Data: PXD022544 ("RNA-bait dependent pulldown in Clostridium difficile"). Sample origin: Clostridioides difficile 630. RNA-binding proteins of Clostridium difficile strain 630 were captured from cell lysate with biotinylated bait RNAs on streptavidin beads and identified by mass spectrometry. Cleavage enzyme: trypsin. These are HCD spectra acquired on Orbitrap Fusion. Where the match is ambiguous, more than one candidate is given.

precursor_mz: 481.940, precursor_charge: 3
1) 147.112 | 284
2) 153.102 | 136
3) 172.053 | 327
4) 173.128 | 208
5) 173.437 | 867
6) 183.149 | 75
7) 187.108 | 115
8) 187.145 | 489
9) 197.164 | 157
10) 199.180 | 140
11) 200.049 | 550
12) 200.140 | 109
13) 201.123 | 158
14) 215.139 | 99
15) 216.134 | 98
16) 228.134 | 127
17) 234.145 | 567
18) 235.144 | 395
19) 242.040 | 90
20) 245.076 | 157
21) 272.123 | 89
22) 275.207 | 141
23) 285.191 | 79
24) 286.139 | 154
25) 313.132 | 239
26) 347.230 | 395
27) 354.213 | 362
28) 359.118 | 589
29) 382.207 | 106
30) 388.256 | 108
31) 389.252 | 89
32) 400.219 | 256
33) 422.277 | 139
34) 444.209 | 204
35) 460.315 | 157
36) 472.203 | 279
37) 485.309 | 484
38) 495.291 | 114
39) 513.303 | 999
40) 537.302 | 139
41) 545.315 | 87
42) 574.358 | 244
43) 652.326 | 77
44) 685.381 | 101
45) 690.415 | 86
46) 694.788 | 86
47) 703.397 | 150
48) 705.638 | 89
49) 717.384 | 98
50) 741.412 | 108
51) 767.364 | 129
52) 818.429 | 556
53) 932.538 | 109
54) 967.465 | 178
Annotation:
147.112,y1+ +K
234.145,y2+ +S
347.230,y3+ +I
460.315,y4+ +L
574.358,y5+ +N
703.397,y6+ +E
818.429,y7+ +D
285.191,b3+ +KVG
400.219,b4+ +D
513.303,b5+ +L
741.412,b7+ +ID
216.134,y2-H2O+
685.381,y6-H2O+
382.207,b4-H2O+
495.291,b5-H2O+
967.465,b9-NH3+
485.309,a5+
272.123,int. VGD
286.139,int. GDL
359.118,int. DEN
472.203,int. IDEN
Top candidate: KVGDLIDENLISK
Conf.: very strong, 99%
Also possible: none close
Formula: C63H110N16O22
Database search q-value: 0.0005
Species: Clostridioides difficile
Precursor neutral mass: 1442.798 Da
Residues whose order the peaks leave open: K1-G3